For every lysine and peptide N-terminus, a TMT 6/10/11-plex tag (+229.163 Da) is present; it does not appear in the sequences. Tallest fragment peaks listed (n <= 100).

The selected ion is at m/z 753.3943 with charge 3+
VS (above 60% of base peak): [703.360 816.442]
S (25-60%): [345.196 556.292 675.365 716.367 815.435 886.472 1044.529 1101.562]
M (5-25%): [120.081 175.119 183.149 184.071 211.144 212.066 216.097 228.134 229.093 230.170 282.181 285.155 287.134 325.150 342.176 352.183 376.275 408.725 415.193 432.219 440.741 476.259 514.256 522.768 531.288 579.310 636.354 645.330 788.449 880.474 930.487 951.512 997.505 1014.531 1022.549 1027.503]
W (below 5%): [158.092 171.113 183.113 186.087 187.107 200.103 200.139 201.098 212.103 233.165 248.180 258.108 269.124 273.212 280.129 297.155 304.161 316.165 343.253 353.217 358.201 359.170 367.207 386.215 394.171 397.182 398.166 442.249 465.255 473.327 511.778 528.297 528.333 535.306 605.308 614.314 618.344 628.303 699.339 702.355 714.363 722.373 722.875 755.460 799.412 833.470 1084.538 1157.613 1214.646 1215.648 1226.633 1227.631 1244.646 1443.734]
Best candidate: DPNFINNLSQAVANVQER
Match probability: 99%
Modified residues: only the fixed ones
Elemental formula: C94[13C]4H157N28[15N]O32
Mass error: -1.9 ppm
Intensity explained: 75%
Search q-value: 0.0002
Neutral mass: 2257.161 Da
Identified fragments: Imm-F (120.081) | y1-NH3 (158.092) | AV internal (171.113) | y1 (175.119) | AN internal (186.087) | QA internal (200.103) | IN-CO internal (200.139) | NN-CO internal (201.098) | PN internal (212.103) | SQ internal (216.097) | IN internal (228.134) | NN internal (229.093) | whole tag (230.170) | QE internal (258.108) | VAN internal (285.155) | y2-NH3 (287.134) | y2 (304.161) | INN internal (342.176) | b1 (345.196) | PNF internal (359.170) | y3-NH3 (415.193) | y3 (432.219) | b2 (442.249) | y4-NH3 (514.256) | a3 (528.297) | y4 (531.288) | b3 (556.292) | y5-NH3 (628.303) | y5 (645.330) | a4 (675.365) | y6-NH3 (699.339) | b4 (703.360) | y6 (716.367) | a5 (788.449) | b5-NH3 (799.412) | y7 (815.435) | b5 (816.442) | y8 (886.472) | b6 (930.487) | y9-NH3 (997.505) | y9 (1014.531) | b7-NH3 (1027.503) | b7 (1044.529) | y10-NH3 (1084.538) | y10 (1101.562) | b8 (1157.613) | y11 (1214.646) | y11 iso1 (1215.648) | b9-H2O (1226.633) | b9-H2O iso1 (1227.631) | b9 (1244.646) | b11 (1443.734)

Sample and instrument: Sample source (organism): Drosophila melanogaster. The study asks how the skeletal muscle proteome of Drosophila changes with age, as part of work on the ubiquitin-conjugating enzyme UBE2D/eff in proteostasis. Thoraces from young (1-week) and old (8-week) male w1118 flies (5 biological replicates each) were TMT-labelled, pooled and fractionated, so every run holds all samples. Recorded for this sample: run type: fraction series; strain: w1118; material: thorax (skeletal muscle), male; mixed conditions: age 1 week and 8 weeks; fraction: 1. The proteins were cleaved with trypsin. Peptides were fragmented with HCD and the spectra were recorded on Orbitrap Fusion.